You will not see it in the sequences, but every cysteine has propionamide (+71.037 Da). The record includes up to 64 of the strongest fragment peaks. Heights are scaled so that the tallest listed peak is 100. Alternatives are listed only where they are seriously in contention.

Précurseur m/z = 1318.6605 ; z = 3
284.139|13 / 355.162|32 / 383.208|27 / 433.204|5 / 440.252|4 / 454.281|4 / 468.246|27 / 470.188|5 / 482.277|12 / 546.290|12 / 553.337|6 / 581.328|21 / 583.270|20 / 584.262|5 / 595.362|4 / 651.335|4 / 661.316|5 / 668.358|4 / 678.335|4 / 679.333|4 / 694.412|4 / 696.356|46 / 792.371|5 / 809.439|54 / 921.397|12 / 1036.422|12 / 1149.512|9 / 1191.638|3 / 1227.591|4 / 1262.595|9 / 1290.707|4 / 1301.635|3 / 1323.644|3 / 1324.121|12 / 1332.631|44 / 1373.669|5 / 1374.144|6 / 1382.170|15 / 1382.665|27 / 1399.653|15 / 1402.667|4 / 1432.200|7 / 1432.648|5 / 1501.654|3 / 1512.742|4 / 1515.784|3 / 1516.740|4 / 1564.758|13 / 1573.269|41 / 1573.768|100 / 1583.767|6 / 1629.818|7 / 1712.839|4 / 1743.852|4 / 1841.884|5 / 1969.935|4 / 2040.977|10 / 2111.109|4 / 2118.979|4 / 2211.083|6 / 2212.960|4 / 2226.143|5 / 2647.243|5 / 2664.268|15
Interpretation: LDPQELLPWVVPNNQGIAQEEALHLIDEMDLNGDK (99%)
Modifications: none
Calculated mass: 3952.9517 Da
Error: +2.0 ppm
Bonds covered: 21 of 34
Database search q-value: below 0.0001
Annotation: 433.204 y4+, 546.290 y5+ +L, 661.316 y6+ +D, 792.371 y7+ +M, 921.397 y8+ +E, 1036.422 y9+ +D, 1149.512 y10+ +I, 1262.595 y11+ +L, 1399.653 y12+ +H, 1512.742 y13+ +L, 1583.767 y14+ +A, 1712.839 y15+ +E, 1841.884 y16+ +E, 1969.935 y17+ +Q, 2040.977 y18+ +A, 2211.083 y20+ +GI, 2664.268 y24+, 1332.631 y24++, 1382.170 y25++ +V, 1573.269 y28++ +PWV, 1629.818 y29++ +L, 583.270 b5+, 696.356 b6+ +L, 809.439 b7+ +L, 1191.638 b10+ +PWV, 1290.707 b11+ +V, 2647.243 y24-NH3+, 1323.644 y24-H2O++, 1324.121 y24-NH3++, 1373.669 y25-NH3++, 1564.758 y28-NH3++, 678.335 b6-H2O+, 679.333 b6-NH3+, 668.358 a6+, 284.139 int(PW), 355.162 int(PQE), 383.208 int(PWV), 468.246 int(PQEL), 470.188 int(DPQE), 482.277 int(PWVV), 581.328 int(PQELL), 1382.665 y25++ 13C, 1573.768 y28++ 13C

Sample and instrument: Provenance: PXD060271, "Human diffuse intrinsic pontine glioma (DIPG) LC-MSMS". The specimen is from Homo sapiens. The study examines how H3.3K27M oncohistones drive CREB5/ID1 expression to sustain stem-like states in diffuse intrinsic pontine glioma (DIPG) cells, and how CREB5 works with the chromatin remodeler BRG1. This dataset is an anti-Flag immunoprecipitation mass spectrometry experiment in DIPG cells, comparing a Flag-tagged bait with an empty vector control. Proteins were subjected to digestion with trypsin. Spectra were recorded on Q Exactive HF using HCD fragmentation.